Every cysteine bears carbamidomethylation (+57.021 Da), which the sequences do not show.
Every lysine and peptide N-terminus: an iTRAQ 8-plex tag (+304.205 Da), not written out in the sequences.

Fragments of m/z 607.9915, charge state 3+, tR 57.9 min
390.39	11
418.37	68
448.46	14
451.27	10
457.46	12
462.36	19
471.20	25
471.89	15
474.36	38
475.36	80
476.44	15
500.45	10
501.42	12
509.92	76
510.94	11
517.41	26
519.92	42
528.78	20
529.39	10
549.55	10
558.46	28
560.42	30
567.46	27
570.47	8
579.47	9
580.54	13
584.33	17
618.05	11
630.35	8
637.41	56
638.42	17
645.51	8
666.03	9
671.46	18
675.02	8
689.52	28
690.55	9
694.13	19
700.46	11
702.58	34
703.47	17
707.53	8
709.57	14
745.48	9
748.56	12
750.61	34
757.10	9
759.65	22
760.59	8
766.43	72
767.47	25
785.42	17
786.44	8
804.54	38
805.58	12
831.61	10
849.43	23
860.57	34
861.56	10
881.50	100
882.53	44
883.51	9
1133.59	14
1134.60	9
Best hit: IGITN(deam)HDEYSLVR
Confidence in the match: 99%
PTMs: deamidation on N5
Formula: C73[13C]7H128N21[15N]O26
Calculated mass: 1820.9575 Da
Protein match: Talin 1 (Tln1, G3V852)
What each peak is:
390.39	11 (a1)
418.37	68 (b1)
448.46	14 (unassigned)
451.27	10 (unassigned)
457.46	12 (unassigned)
462.36	19 (unassigned)
471.20	25 (unassigned)
471.89	15 (unassigned)
474.36	38 (y4)
475.36	80 (b2)
476.44	15 (b2 M+1)
500.45	10 (unassigned)
501.42	12 (unassigned)
509.92	76 (y8^2+)
510.94	11 (unassigned)
517.41	26 (unassigned)
519.92	42 (b7-18^2+)
528.78	20 (b7^2+)
529.39	10 (unassigned)
549.55	10 (unassigned)
558.46	28 (unassigned)
560.42	30 (a3)
567.46	27 (y9^2+)
570.47	8 (b3-18)
579.47	9 (unassigned)
580.54	13 (unassigned)
584.33	17 (unassigned)
618.05	11 (y10^2+)
630.35	8 (unassigned)
637.41	56 (y5)
638.42	17 (y5 M+1)
645.51	8 (unassigned)
666.03	9 (unassigned)
671.46	18 (b4-18)
675.02	8 (unassigned)
689.52	28 (b4)
690.55	9 (b4 M+1)
694.13	19 (unassigned)
700.46	11 (unassigned)
702.58	34 (unassigned)
703.47	17 (unassigned)
707.53	8 (unassigned)
709.57	14 (b10-18^2+)
745.48	9 (unassigned)
748.56	12 (unassigned)
750.61	34 (unassigned)
757.10	9 (unassigned)
759.65	22 (unassigned)
760.59	8 (unassigned)
766.43	72 (y6)
767.47	25 (y6 M+1)
785.42	17 (unassigned)
786.44	8 (unassigned)
804.54	38 (b5)
805.58	12 (b5 M+1)
831.61	10 (unassigned)
849.43	23 (unassigned)
860.57	34 (unassigned)
861.56	10 (unassigned)
881.50	100 (y7)
882.53	44 (y7 M+1)
883.51	9 (unassigned)
1133.59	14 (y9)
1134.60	9 (y9 M+1)

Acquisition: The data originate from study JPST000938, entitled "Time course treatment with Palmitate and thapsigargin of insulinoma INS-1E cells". The material is from Rattus rattus. The sample: material: INS-1E insulinoma cells; strain: INS-1E. The digest was prepared with trypsin. MS2 spectra: CID, acquired on LTQ Orbitrap Velos. Fragments were measured at unit resolution, so match them within 0.5 m/z.